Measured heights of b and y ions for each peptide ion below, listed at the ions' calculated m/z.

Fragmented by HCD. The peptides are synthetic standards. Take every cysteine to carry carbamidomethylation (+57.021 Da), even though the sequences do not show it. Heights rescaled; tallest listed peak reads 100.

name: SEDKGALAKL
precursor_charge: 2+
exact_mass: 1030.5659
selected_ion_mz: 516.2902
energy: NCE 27
Mz: [944.541, 900.479, 815.499, 772.384, 701.346, 700.472, 588.262, 572.377, 517.225, 515.355, 472.774, 450.743, 444.318, 408.253, 350.739, 332.109, 331.234, 260.197, 217.082, 132.102]
intensity: [1.0, 10.0, 35.0, 100.0, 35.0, 12.0, 19.0, 29.0, 5.0, 3.0, 5.0, 20.0, 6.0, 35.0, 7.0, 10.0, 14.0, 41.0, 28.0, 9.0]
ion: ["y(9)", "b(9)", "y(8)", "b(8)", "b(7)", "y(7)", "b(6)", "y(6)", "b(5)", "y(5)", "y(9)++", "b(9)++", "y(4)", "y(8)++", "y(7)++", "b(3)", "y(3)", "y(2)", "b(2)", "y(1)"]

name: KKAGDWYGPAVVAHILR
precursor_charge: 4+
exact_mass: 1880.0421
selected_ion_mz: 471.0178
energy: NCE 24
Mz: [906.447, 878.557, 849.425, 807.520, 708.452, 691.391, 686.362, 636.840, 609.383, 598.351, 587.306, 584.990, 538.346, 537.772, 516.819, 500.283, 488.309, 461.263, 453.727, 439.782, 425.216, 404.264, 401.287, 399.236, 354.729, 344.882, 343.685, 335.171, 325.875, 305.195, 288.203, 269.677, 250.645, 175.119, 129.102]
intensity: [4.0, 2.0, 4.0, 3.0, 12.0, 2.0, 7.0, 2.0, 11.0, 18.0, 5.0, 2.0, 7.0, 3.0, 100.0, 5.0, 58.0, 3.0, 11.0, 8.0, 18.0, 8.0, 3.0, 9.0, 3.0, 19.0, 8.0, 5.0, 27.0, 2.0, 3.0, 2.0, 3.0, 2.0, 3.0]
ion: ["b(8)", "y(8)", "b(7)", "y(7)", "y(6)", "y(12)++", "b(6)", "b(12)++", "y(5)", "y(11)++", "b(11)++", "y(16)+++", "y(4)", "b(10)++", "y(10)++", "b(5)", "y(9)++", "y(12)+++", "b(8)++", "y(8)++", "b(7)++", "y(7)++", "y(3)", "y(11)+++", "y(6)++", "y(10)+++", "b(6)++", "b(9)+++", "y(9)+++", "y(5)++", "y(2)", "y(4)++", "b(5)++", "y(1)", "b(2)++"]

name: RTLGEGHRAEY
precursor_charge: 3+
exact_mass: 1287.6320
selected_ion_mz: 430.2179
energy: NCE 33
Mz: [1031.490, 918.406, 861.385, 751.385, 732.342, 675.321, 614.326, 566.773, 557.304, 554.286, 538.262, 516.249, 489.765, 459.707, 454.246, 428.262, 376.196, 371.240, 366.675, 338.164, 279.156, 258.156, 214.634, 182.081]
intensity: [2.0, 11.0, 6.0, 7.0, 45.0, 31.0, 36.0, 2.0, 46.0, 62.0, 47.0, 3.0, 14.0, 3.0, 42.0, 100.0, 23.0, 29.0, 26.0, 30.0, 2.0, 32.0, 2.0, 40.0]
ion: ["y(9)", "y(8)", "y(7)", "b(7)", "y(6)", "y(5)", "b(6)", "y(10)++", "b(5)", "b(10)++", "y(4)", "y(9)++", "b(9)++", "y(8)++", "b(8)++", "b(4)", "b(7)++", "b(3)", "y(6)++", "y(5)++", "b(5)++", "b(2)", "b(4)++", "y(1)"]

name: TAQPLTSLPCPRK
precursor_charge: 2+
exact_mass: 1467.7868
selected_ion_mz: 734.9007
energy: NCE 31
Mz: [1168.651, 1071.598, 958.514, 857.466, 770.434, 684.377, 657.350, 648.858, 584.829, 560.297, 511.287, 479.761, 400.267, 398.203, 301.151, 173.092, 147.113]
intensity: [100.0, 12.0, 35.0, 23.0, 12.0, 2.0, 52.0, 4.0, 50.0, 3.0, 4.0, 2.0, 4.0, 3.0, 13.0, 18.0, 6.0]
ion: ["y(10)", "y(9)", "y(8)", "y(7)", "y(6)", "y(12)++", "y(5)", "y(11)++", "y(10)++", "y(4)", "b(5)", "y(8)++", "y(3)", "b(4)", "b(3)", "b(2)", "y(1)"]

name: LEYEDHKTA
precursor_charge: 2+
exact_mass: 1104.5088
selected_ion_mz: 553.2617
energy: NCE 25
Mz: [992.432, 915.421, 863.389, 700.326, 571.283, 508.738, 496.720, 456.257, 432.198, 243.134, 191.103]
intensity: [16.7, 16.7, 100.0, 16.7, 16.7, 33.3, 33.3, 16.7, 66.7, 83.3, 16.7]
ion: ["y(8)", "b(7)", "y(7)", "y(6)", "y(5)", "b(8)++", "y(8)++", "y(4)", "y(7)++", "b(2)", "y(2)"]

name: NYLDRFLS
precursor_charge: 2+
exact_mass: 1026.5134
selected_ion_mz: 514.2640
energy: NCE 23
Mz: [922.478, 913.478, 809.394, 750.414, 662.326, 637.330, 522.303, 461.743, 457.243, 405.201, 391.198, 278.114, 219.134, 106.050]
intensity: [7.0, 5.0, 22.0, 100.0, 4.0, 39.0, 4.0, 7.0, 5.0, 6.0, 17.0, 33.0, 6.0, 9.0]
ion: ["b(7)", "y(7)", "b(6)", "y(6)", "b(5)", "y(5)", "y(4)", "b(7)++", "y(7)++", "b(6)++", "b(3)", "b(2)", "y(2)", "y(1)"]